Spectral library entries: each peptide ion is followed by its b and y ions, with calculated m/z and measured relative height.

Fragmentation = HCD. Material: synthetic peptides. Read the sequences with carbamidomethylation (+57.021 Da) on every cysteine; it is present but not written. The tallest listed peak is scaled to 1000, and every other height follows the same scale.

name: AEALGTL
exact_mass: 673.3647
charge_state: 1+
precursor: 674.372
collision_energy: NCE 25
mass: [201.09,233.15,272.12,290.17,385.21,403.26,442.23,474.29,543.28]
i: [60,50,590,80,610,380,380,380,1000]
ion: ["b2","y2","b3","y3","b4","y4","b5","y5","b6"]

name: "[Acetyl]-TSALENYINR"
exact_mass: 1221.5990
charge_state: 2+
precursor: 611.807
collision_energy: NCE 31
mass: [175.12,231.10,289.16,302.13,402.25,415.22,461.24,496.76,540.28,544.26,565.31,658.30,679.35,808.39,821.37,921.48,934.45,992.52,1079.55]
i: [140,40,250,710,230,250,70,10,20,50,220,20,550,1000,70,500,10,100,50]
ion: ["y1","b2","y2","b3","y3","b4","y7^2","y8^2","y9^2","b5","y4","b6","y5","y6","b7","y7","b8","y8","y9"]

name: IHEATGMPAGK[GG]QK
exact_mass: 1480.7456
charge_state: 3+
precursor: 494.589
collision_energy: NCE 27
mass: [147.11,251.15,275.17,370.67,371.71,380.19,419.20,437.23,451.23,517.31,552.28,574.33,609.30,645.37,684.84,740.34,742.42]
i: [10,40,20,20,1000,40,20,10,20,30,20,250,420,230,10,380,520]
ion: ["y1","b2","y2","b7^2","y6^2","b3","b8^2","y7^2","b4","y3","b5","y4","b6","y5","y12^2","b7","y6"]

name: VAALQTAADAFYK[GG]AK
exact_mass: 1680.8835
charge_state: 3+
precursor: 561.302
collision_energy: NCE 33
mass: [147.11,171.11,218.15,242.15,312.18,355.23,385.71,460.29,483.29,514.26,584.34,600.31,623.35,770.42,841.44,912.48,956.48,1027.52,1098.56,1199.61,1327.66]
i: [120,440,160,480,60,90,70,560,130,50,110,40,1000,680,440,60,460,490,230,270,50]
ion: ["y1","b2","y2","b3","y4^2","b4","y5^2","y3","b5","y8^2","b6","y10^2","y4","y5","b9","b10","y7","y8","y9","y10","y11"]

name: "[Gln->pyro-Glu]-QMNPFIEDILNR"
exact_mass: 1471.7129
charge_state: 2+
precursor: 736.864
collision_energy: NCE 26
mass: [175.12,243.08,289.16,357.12,402.25,454.18,515.33,558.81,601.24,615.83,630.36,714.33,759.40,843.37,872.48,958.40,1019.55,1071.48,1116.60]
i: [50,30,170,290,190,270,130,790,440,70,290,150,1000,20,520,20,140,10,180]
ion: ["y1","b2","y2","b3","y3","b4","y4","y9^2","b5","y10^2","y5","b6","y6","b7","y7","b8","y8","b9","y9"]

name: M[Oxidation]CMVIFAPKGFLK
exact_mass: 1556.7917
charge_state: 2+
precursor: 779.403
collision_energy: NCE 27
mass: [147.11,308.07,439.11,464.29,538.18,651.27,689.43,760.47,798.33,869.37,907.54,1020.62,1119.69,1250.73,1298.61]
i: [150,600,800,50,650,200,550,400,100,100,850,1000,450,300,50]
ion: ["y1","b2","b3","y4","b4","b5","y6","y7","b6","b7","y8","y9","y10","y11","b11"]

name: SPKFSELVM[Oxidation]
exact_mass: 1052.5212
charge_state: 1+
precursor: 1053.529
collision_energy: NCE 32
mass: [166.05,185.09,265.12,313.19,460.26,547.29,676.33,789.41,869.44,888.48]
i: [90,160,140,380,550,160,470,1000,100,690]
ion: ["y1","b2","y2","b3","b4","b5","b6","b7","y7","b8"]

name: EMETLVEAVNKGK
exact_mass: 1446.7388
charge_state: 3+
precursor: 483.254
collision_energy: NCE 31
mass: [147.11,204.13,223.64,261.09,273.17,308.69,332.23,373.21,422.75,446.27,479.29,491.18,529.81,545.34,594.34,604.26,616.38,659.86,745.42,844.49,957.57]
i: [70,130,20,110,60,110,120,180,550,390,310,20,400,310,340,20,750,20,1000,500,70]
ion: ["y1","y2","y4^2","b2","y5^2","y6^2","y3","y7^2","y8^2","y4","y9^2","b4","y10^2","y5","y11^2","b5","y6","y12^2","y7","y8","y9"]

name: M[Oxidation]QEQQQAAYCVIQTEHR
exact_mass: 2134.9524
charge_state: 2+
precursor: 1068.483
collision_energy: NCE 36
mass: [175.12,276.10,312.18,405.14,441.22,533.20,542.27,661.26,670.33,783.41,789.32,860.36,882.48,1042.51,1205.57,1276.61,1347.65,1475.71,1603.76,1731.82,1860.87]
i: [680,830,1000,740,200,270,470,180,600,660,70,40,310,600,690,790,780,340,200,60,50]
ion: ["y1","b2","y2","b3","y3","b4","y4","b5","y5","y6","b6","b7","y7","y8","y9","y10","y11","y12","y13","y14","y15"]

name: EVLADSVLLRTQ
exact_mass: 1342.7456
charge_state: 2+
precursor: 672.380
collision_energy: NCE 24
mass: [147.08,229.12,248.12,342.20,404.23,413.24,501.78,517.31,528.27,548.82,558.32,599.35,607.86,615.30,630.39,714.37,729.46,816.49,827.45,931.52,940.53,1002.56,1096.64,1115.64,1197.68]
i: [110,840,420,490,880,190,40,680,140,110,260,130,20,120,1000,150,310,520,190,850,110,770,300,480,90]
ion: ["y1","b2","y2","b3","y3","b4","y9^2","y4","b5","b10^2","y10^2","b11^2","y11^2","b6","y5","b7","y6","y7","b8","y8","b9","y9","b10","y10","b11"]